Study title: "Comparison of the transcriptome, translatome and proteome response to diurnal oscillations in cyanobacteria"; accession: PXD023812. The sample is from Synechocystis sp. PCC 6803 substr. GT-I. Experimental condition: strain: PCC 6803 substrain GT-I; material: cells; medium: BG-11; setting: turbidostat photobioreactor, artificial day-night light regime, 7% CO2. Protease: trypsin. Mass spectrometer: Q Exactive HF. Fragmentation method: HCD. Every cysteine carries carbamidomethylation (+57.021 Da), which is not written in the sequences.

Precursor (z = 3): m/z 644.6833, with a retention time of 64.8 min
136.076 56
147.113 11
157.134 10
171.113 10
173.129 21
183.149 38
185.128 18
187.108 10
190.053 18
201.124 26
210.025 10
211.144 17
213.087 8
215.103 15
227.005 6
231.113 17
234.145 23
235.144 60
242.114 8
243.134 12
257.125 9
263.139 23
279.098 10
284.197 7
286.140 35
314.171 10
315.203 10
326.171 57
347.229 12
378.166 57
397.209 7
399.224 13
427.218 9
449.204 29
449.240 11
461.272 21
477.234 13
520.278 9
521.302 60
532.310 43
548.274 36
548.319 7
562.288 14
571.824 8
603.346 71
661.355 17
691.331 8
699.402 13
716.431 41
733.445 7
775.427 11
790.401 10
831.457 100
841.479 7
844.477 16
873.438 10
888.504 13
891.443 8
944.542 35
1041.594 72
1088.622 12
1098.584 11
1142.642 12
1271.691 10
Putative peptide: VYDVAIETPLDLAANLSK (99%)
PTMs: none
Precursor error: +1.5 ppm
Matched intensity: 86%
Bonds covered: 16 of 17
Stretches of unproven order: V1-Y2
Ion assignments:
136.076 56 immonium Y
147.113 11 y1
157.134 10 internal AI-CO
171.113 10 internal VA
173.129 21 internal LS-CO
183.149 38 internal PL-CO
185.128 18 internal AI
187.108 10 internal DV-CO
190.053 18 ?
201.124 26 internal LS
210.025 10 ?
211.144 17 internal PL
213.087 8 ?
215.103 15 internal DV
227.005 6 ?
231.113 17 ?
234.145 23 y2
235.144 60 a2
242.114 8 ?
243.134 12 internal IE
257.125 9 internal AAN
263.139 23 b2
279.098 10 internal YD
284.197 7 internal VAI
286.140 35 internal DVA
314.171 10 internal AIE
315.203 10 ?
326.171 57 internal PLD
347.229 12 y3
378.166 57 b3
397.209 7 ?
399.224 13 internal DVAI
427.218 9 internal TPLD
449.204 29 internal YDVA
449.240 11 a4
461.272 21 y4
477.234 13 b4
520.278 9 a5
521.302 60 y10++
532.310 43 y5
548.274 36 b5
548.319 7 ?
562.288 14 ?
571.824 8 y11++
603.346 71 y6
661.355 17 b6
691.331 8 ?
699.402 13 y7-NH3
716.431 41 y7
733.445 7 ?
775.427 11 ?
790.401 10 b7
831.457 100 y8
841.479 7 ?
844.477 16 ?
873.438 10 b8-H2O
888.504 13 ?
891.443 8 b8
944.542 35 y9
1041.594 72 y10
1088.622 12 ?
1098.584 11 ?
1142.642 12 y11
1271.691 10 y12